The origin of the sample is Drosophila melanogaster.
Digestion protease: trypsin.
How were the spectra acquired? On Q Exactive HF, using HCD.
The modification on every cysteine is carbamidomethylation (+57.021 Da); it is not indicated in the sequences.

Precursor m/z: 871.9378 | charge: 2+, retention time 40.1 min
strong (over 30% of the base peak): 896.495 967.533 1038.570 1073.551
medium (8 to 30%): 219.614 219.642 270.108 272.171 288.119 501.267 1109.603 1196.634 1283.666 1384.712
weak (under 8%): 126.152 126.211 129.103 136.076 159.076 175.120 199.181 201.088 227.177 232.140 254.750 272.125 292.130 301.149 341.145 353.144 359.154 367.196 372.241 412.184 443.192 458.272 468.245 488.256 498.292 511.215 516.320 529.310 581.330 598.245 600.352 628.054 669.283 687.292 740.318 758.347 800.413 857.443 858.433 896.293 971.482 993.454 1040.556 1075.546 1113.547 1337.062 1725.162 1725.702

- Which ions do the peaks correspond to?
  y1 175.120, y2 272.171, y4 458.272, y5 529.310, y6 600.352, y9 896.495, y10 967.533, y11 1038.570, y12 1109.603, y13 1196.634, y14 1283.666, y15 1384.712, b2 159.076, b3 288.119, b4 359.154, b3-H2O 270.108, b4-H2O 341.145, b8-H2O 687.292, internal-EA 201.088, internal-SAAA 301.149

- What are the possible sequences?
  ASEATSSAAAPAQAASVPR, secure, 99%

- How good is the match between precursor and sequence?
  Theory gives m/z 871.9370; the error is then +0.9 ppm.

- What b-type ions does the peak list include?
  b2, b3 and b4.

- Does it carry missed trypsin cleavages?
  None present.